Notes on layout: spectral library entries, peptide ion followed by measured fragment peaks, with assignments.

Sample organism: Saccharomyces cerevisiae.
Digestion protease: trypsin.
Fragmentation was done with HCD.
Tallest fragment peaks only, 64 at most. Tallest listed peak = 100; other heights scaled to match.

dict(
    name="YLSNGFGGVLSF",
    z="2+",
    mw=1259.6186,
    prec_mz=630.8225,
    mz=np.array([120.08, 129.10, 130.09, 136.08, 147.11, 157.08, 166.09, 166.10, 173.13, 173.51, 183.11, 185.07, 186.13, 199.18, 201.13, 207.11, 214.12, 226.12, 229.12, 235.11, 248.16, 249.16, 253.12, 270.16, 277.16, 298.16, 327.21, 348.20, 361.15, 366.21, 388.17, 428.16, 433.21, 485.18, 490.27, 502.21, 515.23, 535.26, 574.27, 582.30, 584.25, 601.28, 602.26, 664.32, 681.35, 682.33, 687.35, 697.34, 732.38, 761.34, 778.35, 778.42, 779.35, 779.43, 782.36, 796.37, 860.41, 867.45, 877.43, 878.42, 895.44, 991.50, 1077.55, 1189.63]),
    intensity=np.array([56, 11, 4, 25, 5, 6, 86, 3, 8, 67, 4, 9, 4, 3, 25, 18, 4, 4, 4, 11, 3, 30, 100, 5, 13, 3, 5, 4, 4, 5, 4, 3, 3, 5, 4, 3, 4, 5, 4, 12, 6, 7, 5, 3, 4, 4, 4, 5, 5, 4, 3, 7, 5, 8, 5, 6, 6, 5, 10, 13, 12, 6, 5, 3]),
    ann=["Imm-F", "", "", "Imm-Y", "", "", "y1", "", "internal LS-CO", "", "internal LS-H2O", "", "", "", "internal LS", "", "internal GGV", "", "", "y2-H2O", "", "a2", "y2", "", "b2", "", "internal GGVL", "y3-H2O", "", "y3", "", "", "", "", "", "", "", "b5", "", "", "", "", "", "b6-H2O", "", "b6", "", "", "", "", "b8-H2O", "", "b8-NH3", "", "", "b8", "", "a9", "b9-H2O", "b9-NH3", "b9", "b10-NH3", "b11-H2O", ""]
)
Assignment confidence: confident, 99%

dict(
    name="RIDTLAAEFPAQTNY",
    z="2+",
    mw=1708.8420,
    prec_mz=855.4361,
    mz=np.array([110.07, 120.08, 129.10, 130.09, 136.08, 147.11, 157.10, 169.10, 173.50, 173.51, 175.12, 183.15, 185.17, 200.14, 211.15, 216.10, 228.14, 262.14, 271.14, 288.21, 296.13, 297.16, 298.18, 375.23, 411.27, 420.20, 448.20, 489.27, 567.27, 568.28, 593.32, 595.27, 596.27, 602.36, 670.40, 693.33, 699.40, 710.40, 741.43, 772.87, 781.35, 781.91, 782.35, 798.48, 799.48, 845.96, 846.45, 870.48, 909.45, 910.45, 926.58, 927.58, 968.49, 999.50, 1017.55, 1049.55, 1051.53, 1113.66, 1114.66, 1185.64, 1260.73, 1261.73, 1313.70, 1400.75]),
    intensity=np.array([30, 35, 54, 22, 21, 30, 22, 12, 12, 100, 16, 16, 13, 25, 13, 16, 40, 32, 62, 25, 12, 27, 24, 16, 13, 42, 95, 19, 25, 31, 17, 48, 49, 21, 12, 21, 13, 14, 16, 17, 15, 49, 35, 46, 60, 17, 46, 46, 14, 19, 15, 28, 34, 20, 91, 75, 12, 28, 35, 16, 20, 26, 15, 20]),
    ann=["", "Imm-F", "", "", "Imm-Y", "", "", "", "", "", "", "", "", "", "", "", "", "", "", "", "y2", "", "", "", "", "", "", "", "", "", "", "", "y5", "", "b6", "y6", "", "", "b7", "", "", "", "", "", "", "", "", "b8", "", "", "", "", "", "", "b9", "", "", "", "", "b11", "", "", "b12", ""]
)
Assignment confidence: confident, 99%